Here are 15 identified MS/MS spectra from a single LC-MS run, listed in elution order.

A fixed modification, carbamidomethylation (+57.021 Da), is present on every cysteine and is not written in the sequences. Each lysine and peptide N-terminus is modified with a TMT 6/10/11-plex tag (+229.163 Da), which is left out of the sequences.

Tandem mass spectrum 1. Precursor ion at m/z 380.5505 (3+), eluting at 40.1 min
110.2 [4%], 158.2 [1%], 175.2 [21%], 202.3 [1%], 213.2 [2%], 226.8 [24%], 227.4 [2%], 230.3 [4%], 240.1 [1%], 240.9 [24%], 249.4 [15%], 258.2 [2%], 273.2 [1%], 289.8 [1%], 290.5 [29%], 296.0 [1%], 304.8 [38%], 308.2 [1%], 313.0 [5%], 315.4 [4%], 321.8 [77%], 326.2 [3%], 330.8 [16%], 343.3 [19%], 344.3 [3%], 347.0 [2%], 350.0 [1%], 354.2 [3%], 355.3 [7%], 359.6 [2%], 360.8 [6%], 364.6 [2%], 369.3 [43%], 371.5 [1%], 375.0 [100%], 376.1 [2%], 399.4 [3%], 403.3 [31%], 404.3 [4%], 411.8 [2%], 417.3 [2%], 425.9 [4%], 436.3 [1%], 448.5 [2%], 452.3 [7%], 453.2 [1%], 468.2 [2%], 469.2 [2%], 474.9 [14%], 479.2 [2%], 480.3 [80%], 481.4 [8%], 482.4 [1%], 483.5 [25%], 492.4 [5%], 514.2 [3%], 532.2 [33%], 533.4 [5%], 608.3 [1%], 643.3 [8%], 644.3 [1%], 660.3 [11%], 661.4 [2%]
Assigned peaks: 175.2 is y1, 403.3 is y3, 532.2 is y4, 660.3 is y5, 330.8 is y5 2+, 399.4 is y6 2+, 343.3 is b1, 480.3 is b2, 240.9 is b2 2+, 304.8 is b3 2+, 369.3 is b4 2+, 425.9 is b5 2+, 483.5 is b6 2+, 514.2 is y4-H2O, 321.8 is y5-H2O 2+, 452.3 is a2, 110.2 is imm(H), 404.3 is y3 isotope, 481.4 is b2 isotope, 533.4 is y4 isotope, 661.4 is y5 isotope
Ranking:
#1 LHQEIDR (very high)

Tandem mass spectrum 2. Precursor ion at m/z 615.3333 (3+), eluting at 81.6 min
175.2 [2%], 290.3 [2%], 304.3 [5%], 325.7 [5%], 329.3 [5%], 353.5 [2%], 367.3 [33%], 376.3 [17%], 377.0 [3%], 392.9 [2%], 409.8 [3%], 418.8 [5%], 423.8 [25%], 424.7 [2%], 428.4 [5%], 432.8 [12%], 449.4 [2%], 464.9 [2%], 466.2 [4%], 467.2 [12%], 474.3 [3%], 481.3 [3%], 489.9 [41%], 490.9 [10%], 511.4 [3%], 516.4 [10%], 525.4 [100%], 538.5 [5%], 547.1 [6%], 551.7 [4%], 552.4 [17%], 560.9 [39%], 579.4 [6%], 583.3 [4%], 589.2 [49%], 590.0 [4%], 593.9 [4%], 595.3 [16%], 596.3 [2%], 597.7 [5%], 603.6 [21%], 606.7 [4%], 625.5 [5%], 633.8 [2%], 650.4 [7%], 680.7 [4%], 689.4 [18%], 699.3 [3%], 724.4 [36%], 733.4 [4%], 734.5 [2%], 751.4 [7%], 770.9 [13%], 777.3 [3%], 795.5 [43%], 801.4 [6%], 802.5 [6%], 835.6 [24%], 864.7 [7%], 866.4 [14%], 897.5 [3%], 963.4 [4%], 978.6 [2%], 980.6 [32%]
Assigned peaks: 175.2 is y1, 304.3 is y2, 467.2 is y3, 595.3 is y4, 724.4 is y5, 795.5 is y6, 866.4 is y7, 980.6 is y8, 367.3 is b1, 579.4 is b3, 650.4 is b4, 751.4 is b5, 376.3 is b5 2+, 864.7 is b6, 432.8 is b6 2+, 978.6 is b7, 489.9 is b7 2+, 525.4 is b8 2+, 560.9 is b9 2+, 689.4 is b11 2+, 770.9 is b12 2+, 835.6 is b13 2+, 516.4 is b8-H2O 2+, 596.3 is y4 isotope
Ranking:
#1 HVLATLNAAEQYER (very high)

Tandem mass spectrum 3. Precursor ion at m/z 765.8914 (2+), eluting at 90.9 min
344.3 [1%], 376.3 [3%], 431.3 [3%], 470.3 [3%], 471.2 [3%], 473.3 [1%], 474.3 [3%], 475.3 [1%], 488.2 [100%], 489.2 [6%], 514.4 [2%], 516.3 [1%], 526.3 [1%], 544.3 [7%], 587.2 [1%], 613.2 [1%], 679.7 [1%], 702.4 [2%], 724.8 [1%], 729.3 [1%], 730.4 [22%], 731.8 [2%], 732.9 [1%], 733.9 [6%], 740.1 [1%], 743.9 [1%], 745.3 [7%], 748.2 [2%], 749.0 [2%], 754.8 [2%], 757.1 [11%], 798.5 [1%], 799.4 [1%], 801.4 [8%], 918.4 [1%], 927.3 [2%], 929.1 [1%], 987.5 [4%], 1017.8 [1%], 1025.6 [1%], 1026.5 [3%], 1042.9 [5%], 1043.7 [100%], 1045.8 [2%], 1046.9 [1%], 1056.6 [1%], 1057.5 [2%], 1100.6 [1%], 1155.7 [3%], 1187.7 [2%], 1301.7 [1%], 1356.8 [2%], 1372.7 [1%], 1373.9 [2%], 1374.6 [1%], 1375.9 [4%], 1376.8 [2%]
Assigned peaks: 488.2 is y4, 801.4 is y7, 987.5 is y8, 431.3 is b2, 544.3 is b3, 730.4 is b4, 1043.7 is b7, 470.3 is y4-H2O, 1026.5 is b7-NH3, 702.4 is a4, 757.1 is precursor-H2O 2+, 489.2 is y4 isotope
Ranking:
#1 NSLWPTDPSER (very high)

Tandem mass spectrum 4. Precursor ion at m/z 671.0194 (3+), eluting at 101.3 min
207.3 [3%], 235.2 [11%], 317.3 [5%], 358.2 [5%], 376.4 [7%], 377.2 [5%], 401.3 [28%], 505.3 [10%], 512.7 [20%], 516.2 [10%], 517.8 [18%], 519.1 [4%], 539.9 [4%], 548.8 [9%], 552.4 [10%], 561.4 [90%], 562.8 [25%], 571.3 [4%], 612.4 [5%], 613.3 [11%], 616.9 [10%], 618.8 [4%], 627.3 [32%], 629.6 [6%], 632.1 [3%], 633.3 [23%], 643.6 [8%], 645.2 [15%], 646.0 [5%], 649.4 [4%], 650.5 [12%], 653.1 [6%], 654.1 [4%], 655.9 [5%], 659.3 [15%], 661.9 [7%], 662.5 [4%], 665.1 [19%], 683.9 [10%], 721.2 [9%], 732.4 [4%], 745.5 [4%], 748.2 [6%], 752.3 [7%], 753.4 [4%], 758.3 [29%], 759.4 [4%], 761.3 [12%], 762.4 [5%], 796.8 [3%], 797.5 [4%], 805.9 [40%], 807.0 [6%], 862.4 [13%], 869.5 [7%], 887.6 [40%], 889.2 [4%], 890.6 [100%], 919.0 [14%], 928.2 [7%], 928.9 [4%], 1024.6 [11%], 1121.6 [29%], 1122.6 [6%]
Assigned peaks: 401.3 is y3, 516.2 is y4, 645.2 is y5, 758.3 is y6, 887.6 is y7, 1024.6 is y8, 512.7 is y8 2+, 1121.6 is y9, 561.4 is y9 2+, 358.2 is b1, 505.3 is b2, 633.3 is b3, 761.3 is b4, 890.6 is b5, 562.8 is b7 2+, 627.3 is b8 2+, 683.9 is b9 2+, 805.9 is b11 2+, 862.4 is b12 2+, 919.0 is b13 2+, 869.5 is y7-H2O, 616.9 is y10-H2O 2+, 665.1 is precursor-H2O 3+, 759.4 is y6 isotope, 762.4 is b4 isotope, 1122.6 is y9 isotope
Ranking:
#1 QFQQEPHELEDILR (very high)

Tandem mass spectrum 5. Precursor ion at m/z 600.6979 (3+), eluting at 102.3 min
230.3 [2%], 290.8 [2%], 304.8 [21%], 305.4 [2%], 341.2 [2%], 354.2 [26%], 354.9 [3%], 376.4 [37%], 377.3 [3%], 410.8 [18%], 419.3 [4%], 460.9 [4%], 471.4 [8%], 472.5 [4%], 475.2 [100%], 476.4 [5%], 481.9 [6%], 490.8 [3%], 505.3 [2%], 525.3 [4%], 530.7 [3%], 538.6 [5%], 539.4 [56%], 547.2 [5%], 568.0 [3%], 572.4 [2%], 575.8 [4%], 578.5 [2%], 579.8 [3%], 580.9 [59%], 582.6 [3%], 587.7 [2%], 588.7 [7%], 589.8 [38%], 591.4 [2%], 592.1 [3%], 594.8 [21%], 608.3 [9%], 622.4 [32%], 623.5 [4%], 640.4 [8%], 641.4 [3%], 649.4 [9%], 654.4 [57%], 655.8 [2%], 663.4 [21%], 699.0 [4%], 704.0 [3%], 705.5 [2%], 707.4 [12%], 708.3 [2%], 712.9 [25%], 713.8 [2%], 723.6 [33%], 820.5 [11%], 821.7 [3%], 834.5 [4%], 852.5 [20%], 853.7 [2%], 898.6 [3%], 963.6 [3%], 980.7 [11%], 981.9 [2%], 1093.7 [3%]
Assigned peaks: 376.4 is y1, 622.4 is y3, 723.6 is y4, 852.5 is y5, 980.7 is y6, 490.8 is y6 2+, 1093.7 is y7, 547.2 is y7 2+, 471.4 is b3, 608.3 is b4, 304.8 is b4 2+, 707.4 is b5, 354.2 is b5 2+, 820.5 is b6, 410.8 is b6 2+, 539.4 is b8 2+, 589.8 is b9 2+, 663.4 is b10 2+, 834.5 is y5-H2O, 580.9 is b9-H2O 2+, 654.4 is b10-H2O 2+, 475.2 is y2 or b7 2+, 712.9 is b11 2+ or y10-H2O 2+, 594.8 is precursor-H2O 3+, 377.3 is y1 isotope, 623.5 is y3 isotope, 708.3 is b5 isotope
Ranking:
#1 AGLHVLQETFVK (very high)

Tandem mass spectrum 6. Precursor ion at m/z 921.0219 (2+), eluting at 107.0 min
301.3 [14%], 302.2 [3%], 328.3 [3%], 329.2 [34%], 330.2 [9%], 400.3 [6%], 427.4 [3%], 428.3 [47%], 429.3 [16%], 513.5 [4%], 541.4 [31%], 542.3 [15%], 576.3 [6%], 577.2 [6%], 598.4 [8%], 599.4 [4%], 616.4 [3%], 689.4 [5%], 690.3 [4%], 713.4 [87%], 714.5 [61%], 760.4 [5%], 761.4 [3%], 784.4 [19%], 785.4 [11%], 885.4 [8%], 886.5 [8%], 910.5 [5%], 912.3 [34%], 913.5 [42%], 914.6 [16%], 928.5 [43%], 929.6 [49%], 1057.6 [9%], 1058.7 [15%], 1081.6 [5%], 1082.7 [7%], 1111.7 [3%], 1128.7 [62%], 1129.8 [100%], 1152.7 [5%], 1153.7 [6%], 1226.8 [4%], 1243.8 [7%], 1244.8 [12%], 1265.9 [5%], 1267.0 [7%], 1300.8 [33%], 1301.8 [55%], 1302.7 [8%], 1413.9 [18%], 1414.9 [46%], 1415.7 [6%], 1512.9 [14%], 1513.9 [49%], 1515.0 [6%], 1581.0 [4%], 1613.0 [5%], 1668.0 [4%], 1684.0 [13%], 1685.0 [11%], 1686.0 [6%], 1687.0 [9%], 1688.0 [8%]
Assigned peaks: 576.3 is y5, 689.4 is y6, 760.4 is y7, 928.5 is y9, 1057.6 is y10, 1128.7 is y11, 1243.8 is y12, 1300.8 is y13, 1413.9 is y14, 1512.9 is y15, 329.2 is b1, 428.3 is b2, 541.4 is b3, 598.4 is b4, 713.4 is b5, 784.4 is b6, 913.5 is b7, 1081.6 is b9, 1152.7 is b10, 1265.9 is b11, 910.5 is y9-H2O, 1111.7 is y11-NH3, 301.3 is a1, 400.3 is a2, 513.5 is a3, 885.4 is a7, 912.3 is precursor-H2O 2+, 429.3 is b2 isotope, 542.3 is b3 isotope, 761.4 is y7 isotope, 785.4 is b6 isotope, 914.6 is b7 isotope
Ranking:
#1 VVIGDAEPAALSQVSR (very high)

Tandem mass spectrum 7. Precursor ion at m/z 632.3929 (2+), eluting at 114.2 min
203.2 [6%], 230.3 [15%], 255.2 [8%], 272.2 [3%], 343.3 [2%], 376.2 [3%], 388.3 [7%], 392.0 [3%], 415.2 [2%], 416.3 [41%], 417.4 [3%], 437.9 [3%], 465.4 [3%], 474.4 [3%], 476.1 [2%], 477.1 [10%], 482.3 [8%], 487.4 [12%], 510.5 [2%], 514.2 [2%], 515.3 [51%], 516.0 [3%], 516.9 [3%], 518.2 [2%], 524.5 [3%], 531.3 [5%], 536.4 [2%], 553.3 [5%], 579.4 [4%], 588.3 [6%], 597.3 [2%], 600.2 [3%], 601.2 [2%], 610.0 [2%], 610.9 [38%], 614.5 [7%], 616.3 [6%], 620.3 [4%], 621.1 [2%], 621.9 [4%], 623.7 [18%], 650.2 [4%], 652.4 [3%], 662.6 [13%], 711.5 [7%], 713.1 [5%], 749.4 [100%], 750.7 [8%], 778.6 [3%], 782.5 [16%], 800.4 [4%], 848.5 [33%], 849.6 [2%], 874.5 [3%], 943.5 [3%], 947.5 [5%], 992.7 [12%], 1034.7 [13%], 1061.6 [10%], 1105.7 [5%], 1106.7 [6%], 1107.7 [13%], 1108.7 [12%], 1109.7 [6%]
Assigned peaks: 272.2 is y2, 482.3 is y4, 553.3 is y5, 652.4 is y6, 749.4 is y7, 848.5 is y8, 416.3 is b1, 515.3 is b2, 711.5 is b4, 782.5 is b5, 992.7 is b7, 255.2 is y2-NH3, 465.4 is y4-NH3, 536.4 is y5-NH3, 388.3 is a1, 487.4 is a2, 623.7 is precursor-H2O 2+, 417.4 is b1 isotope, 849.6 is y8 isotope
Ranking:
#1 WVPVAPLPR (very high)

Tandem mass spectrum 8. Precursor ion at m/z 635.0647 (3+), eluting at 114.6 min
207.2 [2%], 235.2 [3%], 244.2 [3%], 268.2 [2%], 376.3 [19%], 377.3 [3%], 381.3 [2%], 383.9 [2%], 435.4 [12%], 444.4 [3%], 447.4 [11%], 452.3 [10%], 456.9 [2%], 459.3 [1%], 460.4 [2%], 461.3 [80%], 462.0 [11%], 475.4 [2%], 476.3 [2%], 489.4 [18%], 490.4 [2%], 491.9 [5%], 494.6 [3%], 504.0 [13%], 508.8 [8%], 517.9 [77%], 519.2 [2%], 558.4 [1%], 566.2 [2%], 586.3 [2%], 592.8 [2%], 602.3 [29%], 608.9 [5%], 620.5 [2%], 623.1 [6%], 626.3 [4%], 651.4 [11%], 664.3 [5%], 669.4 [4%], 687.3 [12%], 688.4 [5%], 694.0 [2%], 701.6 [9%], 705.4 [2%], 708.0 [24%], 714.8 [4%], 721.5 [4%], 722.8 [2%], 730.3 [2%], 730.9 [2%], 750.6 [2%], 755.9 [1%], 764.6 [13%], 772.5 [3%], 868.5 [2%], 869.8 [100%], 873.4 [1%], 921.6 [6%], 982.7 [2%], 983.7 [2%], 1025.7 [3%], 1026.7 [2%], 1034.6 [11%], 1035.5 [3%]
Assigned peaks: 376.3 is y1, 489.4 is y2, 701.6 is y4, 772.5 is y5, 869.8 is y6, 435.4 is y6 2+, 982.7 is y7, 491.9 is y7 2+, 608.9 is y9 2+, 444.4 is b2, 687.3 is b5, 921.6 is b7, 461.3 is b7 2+, 1034.6 is b8, 517.9 is b8 2+, 651.4 is b11 2+, 708.0 is b12 2+, 764.6 is b13 2+, 669.4 is b5-H2O, 452.3 is b7-H2O 2+, 602.3 is y3 or b10 2+, 377.3 is y1 isotope, 490.4 is y2 isotope, 688.4 is b5 isotope, 983.7 is y7 isotope, 1035.5 is b8 isotope
Ranking:
#1 VDAATPHLPAVLLK (very high)

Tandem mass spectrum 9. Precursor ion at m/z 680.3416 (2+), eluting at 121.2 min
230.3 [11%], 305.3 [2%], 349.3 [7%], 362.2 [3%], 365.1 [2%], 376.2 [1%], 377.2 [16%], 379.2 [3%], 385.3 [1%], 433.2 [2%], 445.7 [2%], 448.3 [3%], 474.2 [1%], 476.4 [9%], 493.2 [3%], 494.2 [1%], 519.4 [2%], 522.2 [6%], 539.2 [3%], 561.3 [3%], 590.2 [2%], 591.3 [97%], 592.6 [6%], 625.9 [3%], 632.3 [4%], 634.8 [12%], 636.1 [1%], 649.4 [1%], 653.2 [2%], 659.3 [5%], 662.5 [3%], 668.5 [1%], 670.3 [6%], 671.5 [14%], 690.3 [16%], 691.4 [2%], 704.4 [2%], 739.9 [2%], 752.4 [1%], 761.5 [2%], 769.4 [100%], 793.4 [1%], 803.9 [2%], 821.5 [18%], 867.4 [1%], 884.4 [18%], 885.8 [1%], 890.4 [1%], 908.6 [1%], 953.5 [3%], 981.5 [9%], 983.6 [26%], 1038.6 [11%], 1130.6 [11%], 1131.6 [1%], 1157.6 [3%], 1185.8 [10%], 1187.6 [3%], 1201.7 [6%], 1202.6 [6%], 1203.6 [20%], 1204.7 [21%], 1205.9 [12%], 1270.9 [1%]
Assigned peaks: 379.2 is y3, 539.2 is y4, 670.3 is y5, 769.4 is y6, 884.4 is y7, 983.6 is y8, 377.2 is b1, 476.4 is b2, 591.3 is b3, 690.3 is b4, 821.5 is b5, 981.5 is b6, 1038.6 is b7, 1185.8 is b8, 362.2 is y3-NH3, 522.2 is y4-NH3, 349.3 is a1, 448.3 is a2, 662.5 is a4, 953.5 is a6, 1157.6 is a8, 671.5 is precursor-H2O 2+, 691.4 is b4 isotope
Ranking:
#1 FVDVMCGFR (very high)

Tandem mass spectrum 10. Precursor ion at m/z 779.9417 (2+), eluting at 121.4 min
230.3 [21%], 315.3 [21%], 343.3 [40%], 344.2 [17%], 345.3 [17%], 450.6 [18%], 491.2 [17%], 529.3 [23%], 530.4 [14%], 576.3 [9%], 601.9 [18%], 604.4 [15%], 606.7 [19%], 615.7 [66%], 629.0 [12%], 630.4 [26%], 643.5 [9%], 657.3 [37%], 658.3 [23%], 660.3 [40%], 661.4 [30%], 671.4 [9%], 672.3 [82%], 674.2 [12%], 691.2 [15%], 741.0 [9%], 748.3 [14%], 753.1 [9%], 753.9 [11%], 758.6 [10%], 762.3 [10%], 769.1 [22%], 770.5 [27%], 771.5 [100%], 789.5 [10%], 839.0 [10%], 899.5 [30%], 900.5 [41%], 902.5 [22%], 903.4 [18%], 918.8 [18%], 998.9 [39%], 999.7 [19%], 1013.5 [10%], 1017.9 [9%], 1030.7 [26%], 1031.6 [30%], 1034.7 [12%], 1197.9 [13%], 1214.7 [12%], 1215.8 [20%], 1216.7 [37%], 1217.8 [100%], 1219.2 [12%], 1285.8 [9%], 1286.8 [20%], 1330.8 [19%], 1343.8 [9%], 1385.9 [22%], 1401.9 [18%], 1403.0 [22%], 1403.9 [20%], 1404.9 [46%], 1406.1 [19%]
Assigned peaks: 660.3 is y6, 789.5 is y7, 902.5 is y8, 1030.7 is y9, 1216.7 is y10, 343.3 is b1, 529.3 is b2, 657.3 is b3, 770.5 is b4, 899.5 is b5, 1214.7 is b8, 1285.8 is b9, 1013.5 is y9-NH3, 315.3 is a1
Ranking:
#1 LWQLEVSEAVR (very high)

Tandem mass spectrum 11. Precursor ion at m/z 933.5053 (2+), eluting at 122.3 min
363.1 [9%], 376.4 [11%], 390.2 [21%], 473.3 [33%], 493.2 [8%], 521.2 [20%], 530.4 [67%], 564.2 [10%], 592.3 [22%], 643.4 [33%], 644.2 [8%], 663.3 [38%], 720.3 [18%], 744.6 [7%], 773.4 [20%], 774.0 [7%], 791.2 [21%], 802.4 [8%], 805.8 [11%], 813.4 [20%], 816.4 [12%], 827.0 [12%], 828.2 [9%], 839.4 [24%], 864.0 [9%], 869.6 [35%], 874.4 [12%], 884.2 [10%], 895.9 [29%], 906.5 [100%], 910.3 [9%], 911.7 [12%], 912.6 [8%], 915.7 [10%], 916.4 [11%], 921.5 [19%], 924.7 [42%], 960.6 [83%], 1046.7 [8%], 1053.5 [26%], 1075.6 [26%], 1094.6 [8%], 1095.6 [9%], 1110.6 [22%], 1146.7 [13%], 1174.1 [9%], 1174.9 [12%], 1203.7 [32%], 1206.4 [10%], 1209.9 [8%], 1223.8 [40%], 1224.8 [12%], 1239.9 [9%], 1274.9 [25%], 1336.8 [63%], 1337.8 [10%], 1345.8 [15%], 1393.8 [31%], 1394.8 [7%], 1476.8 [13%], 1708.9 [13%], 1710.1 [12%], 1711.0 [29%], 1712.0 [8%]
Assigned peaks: 376.4 is y1, 473.3 is y2, 530.4 is y3, 643.4 is y4, 813.4 is y6, 960.6 is y7, 1075.6 is y8, 1146.7 is y9, 1203.7 is y10, 1274.9 is y11, 1345.8 is y12, 1476.8 is y13, 390.2 is b1, 521.2 is b2, 592.3 is b3, 663.3 is b4, 720.3 is b5, 791.2 is b6, 906.5 is b7, 1053.5 is b8, 1110.6 is b9, 1336.8 is b11, 1393.8 is b12, 773.4 is b6-H2O, 493.2 is a2, 564.2 is a3, 924.7 is precursor-H2O 2+, 644.2 is y4 isotope, 1337.8 is b11 isotope, 1394.8 is b12 isotope
Ranking:
#1 CMAAGADFGLLGPK (very high)

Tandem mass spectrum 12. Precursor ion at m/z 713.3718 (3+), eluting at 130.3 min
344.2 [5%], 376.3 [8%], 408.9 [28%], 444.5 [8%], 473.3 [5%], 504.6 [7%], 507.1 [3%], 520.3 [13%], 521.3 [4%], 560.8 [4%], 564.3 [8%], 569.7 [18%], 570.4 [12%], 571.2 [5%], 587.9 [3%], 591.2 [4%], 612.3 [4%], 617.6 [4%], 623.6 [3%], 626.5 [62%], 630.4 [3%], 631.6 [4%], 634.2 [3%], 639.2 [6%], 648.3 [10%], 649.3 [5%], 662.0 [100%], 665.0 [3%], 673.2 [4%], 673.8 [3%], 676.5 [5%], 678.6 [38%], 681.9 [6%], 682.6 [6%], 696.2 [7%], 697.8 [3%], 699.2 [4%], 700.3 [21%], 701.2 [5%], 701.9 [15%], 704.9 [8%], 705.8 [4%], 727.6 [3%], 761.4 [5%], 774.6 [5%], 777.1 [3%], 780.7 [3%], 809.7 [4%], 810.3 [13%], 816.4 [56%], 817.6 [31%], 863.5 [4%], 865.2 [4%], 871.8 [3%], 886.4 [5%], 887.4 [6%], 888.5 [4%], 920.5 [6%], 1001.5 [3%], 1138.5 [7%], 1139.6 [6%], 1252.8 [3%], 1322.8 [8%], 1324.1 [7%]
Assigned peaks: 520.3 is y4, 648.3 is y6, 816.4 is y8, 408.9 is y8 2+, 887.4 is y9, 444.5 is y9 2+, 1138.5 is b7, 569.7 is b7 2+, 626.5 is b8 2+, 1322.8 is b9, 662.0 is b9 2+, 630.4 is y6-H2O, 810.3 is b5-H2O or b13 2+, 521.3 is y4 isotope, 649.3 is y6 isotope, 817.6 is y8 isotope, 888.5 is y9 isotope, 1139.6 is b7 isotope
Ranking:
#1 LPMQEYM[Oxidation]IAPAGAPTFR (high)
#2 LPM[Oxidation]QEYMIAPAGAPTFR (very low)
The doubt is over which residue is modified.

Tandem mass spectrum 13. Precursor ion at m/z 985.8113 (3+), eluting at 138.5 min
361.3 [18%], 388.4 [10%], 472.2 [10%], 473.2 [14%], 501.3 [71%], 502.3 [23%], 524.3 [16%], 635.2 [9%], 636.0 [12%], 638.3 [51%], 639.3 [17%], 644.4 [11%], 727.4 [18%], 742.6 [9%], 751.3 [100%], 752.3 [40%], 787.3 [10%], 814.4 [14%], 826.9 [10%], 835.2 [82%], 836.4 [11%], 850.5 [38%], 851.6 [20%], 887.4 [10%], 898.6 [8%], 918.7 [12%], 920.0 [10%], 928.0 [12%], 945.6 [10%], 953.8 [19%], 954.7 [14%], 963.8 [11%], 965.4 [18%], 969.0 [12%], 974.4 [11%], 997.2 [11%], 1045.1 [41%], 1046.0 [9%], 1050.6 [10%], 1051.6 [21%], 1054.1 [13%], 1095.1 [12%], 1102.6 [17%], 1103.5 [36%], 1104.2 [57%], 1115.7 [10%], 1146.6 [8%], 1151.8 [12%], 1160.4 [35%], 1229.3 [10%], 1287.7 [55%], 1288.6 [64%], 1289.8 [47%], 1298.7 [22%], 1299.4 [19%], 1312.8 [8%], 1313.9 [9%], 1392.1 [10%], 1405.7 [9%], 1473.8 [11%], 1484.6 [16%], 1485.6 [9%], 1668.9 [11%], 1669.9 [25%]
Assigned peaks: 361.3 is y3, 524.3 is y4, 638.3 is y5, 751.3 is y6, 850.5 is y7, 963.8 is y8, 1050.6 is y9, 1312.8 is y11, 1668.9 is y14, 835.2 is y14 2+, 388.4 is b2, 501.3 is b3, 727.4 is b5, 887.4 is b6, 1102.6 is b9, 1287.7 is b11, 742.6 is b13 2+, 953.8 is b16 2+, 997.2 is b17 2+, 1103.5 is b19 2+, 945.6 is y8-H2O, 918.7 is y16-H2O 2+, 502.3 is b3 isotope, 639.3 is y5 isotope, 752.3 is y6 isotope, 851.6 is y7 isotope
Ranking:
#1 SALPECGGTGQPVCDFSLVLNYDAR (very high)

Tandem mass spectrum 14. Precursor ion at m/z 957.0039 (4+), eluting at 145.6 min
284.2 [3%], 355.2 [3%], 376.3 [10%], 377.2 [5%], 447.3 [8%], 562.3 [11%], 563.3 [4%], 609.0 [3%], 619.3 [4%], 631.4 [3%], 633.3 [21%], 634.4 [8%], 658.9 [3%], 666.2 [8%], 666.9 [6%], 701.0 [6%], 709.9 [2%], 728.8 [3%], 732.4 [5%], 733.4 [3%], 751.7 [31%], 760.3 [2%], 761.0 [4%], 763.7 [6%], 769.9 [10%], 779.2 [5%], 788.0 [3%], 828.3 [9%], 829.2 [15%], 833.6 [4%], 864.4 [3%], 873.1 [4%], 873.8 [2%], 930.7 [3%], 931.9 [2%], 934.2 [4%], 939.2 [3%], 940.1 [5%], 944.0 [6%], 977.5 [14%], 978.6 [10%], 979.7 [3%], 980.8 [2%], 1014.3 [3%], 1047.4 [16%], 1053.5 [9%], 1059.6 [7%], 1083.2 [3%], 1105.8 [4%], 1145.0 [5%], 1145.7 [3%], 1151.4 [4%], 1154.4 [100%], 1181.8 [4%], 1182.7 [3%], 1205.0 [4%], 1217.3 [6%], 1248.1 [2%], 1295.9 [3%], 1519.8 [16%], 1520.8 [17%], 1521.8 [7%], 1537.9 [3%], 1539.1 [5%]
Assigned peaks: 376.3 is y1, 447.3 is y2, 562.3 is y3, 633.3 is y4, 732.4 is y5, 833.6 is y6, 864.4 is b6, 977.5 is b7, 1519.8 is b13, 563.3 is y3 isotope, 733.4 is y5 isotope, 978.6 is b7 isotope, 1520.8 is b13 isotope
Ranking:
#1 GTVFDDLPADASTPPSIPQEEAPVAVSATVADAK (high)

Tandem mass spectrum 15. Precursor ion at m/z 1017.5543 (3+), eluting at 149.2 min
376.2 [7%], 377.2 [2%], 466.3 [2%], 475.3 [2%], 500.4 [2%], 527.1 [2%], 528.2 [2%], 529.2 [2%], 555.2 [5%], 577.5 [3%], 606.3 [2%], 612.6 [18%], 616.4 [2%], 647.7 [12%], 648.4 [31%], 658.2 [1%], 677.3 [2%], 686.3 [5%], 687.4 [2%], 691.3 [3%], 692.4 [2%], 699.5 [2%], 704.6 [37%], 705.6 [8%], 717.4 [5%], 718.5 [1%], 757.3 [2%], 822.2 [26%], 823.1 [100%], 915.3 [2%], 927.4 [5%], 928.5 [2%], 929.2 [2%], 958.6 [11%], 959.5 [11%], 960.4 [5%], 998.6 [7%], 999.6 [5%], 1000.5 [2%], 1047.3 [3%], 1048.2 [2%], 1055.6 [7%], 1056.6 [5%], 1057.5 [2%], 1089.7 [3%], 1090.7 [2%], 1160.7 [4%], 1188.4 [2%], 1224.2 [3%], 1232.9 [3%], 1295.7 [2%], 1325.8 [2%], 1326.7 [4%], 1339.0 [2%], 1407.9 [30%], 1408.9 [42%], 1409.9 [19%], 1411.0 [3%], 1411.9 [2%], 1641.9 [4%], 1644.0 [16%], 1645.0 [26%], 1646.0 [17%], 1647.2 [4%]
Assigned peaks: 376.2 is y1, 958.6 is y7, 1089.7 is y8, 1160.7 is y9, 1644.0 is y14, 822.2 is y14 2+, 616.4 is b4, 717.4 is b5, 927.4 is b7, 998.6 is b8, 1055.6 is b9, 612.6 is b11 2+, 1407.9 is b13, 704.6 is b13 2+, 1047.3 is b20 2+, 377.2 is y1 isotope, 718.5 is b5 isotope, 928.5 is b7 isotope, 999.6 is b8 isotope, 1056.6 is b9 isotope, 1090.7 is y8 isotope
Ranking:
#1 SPAMTPIAGPAAIPPMSAAMPALAETK (high)

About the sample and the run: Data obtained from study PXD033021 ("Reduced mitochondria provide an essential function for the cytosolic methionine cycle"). The sample was sourced from Paratrimastix pyriformis. Differential centrifugation fractions (9 pellets plus cytosol); SP3 trypsin digestion; TMT10plex labelling; pooled and high-pH reversed-phase fractionated into 8 fractions; nanoLC on 50 cm EASY-Spray column, Orbitrap Fusion SPS-MS3. Experimental condition: material: cells; tmt channels: differential centrifugation subcellular fractions (LOPIT). Proteolytic enzyme: trypsin. The peptide ions were fragmented by CID; the mass spectrometer was Orbitrap Fusion. Fragment masses are of low resolution, good to about 0.5 m/z.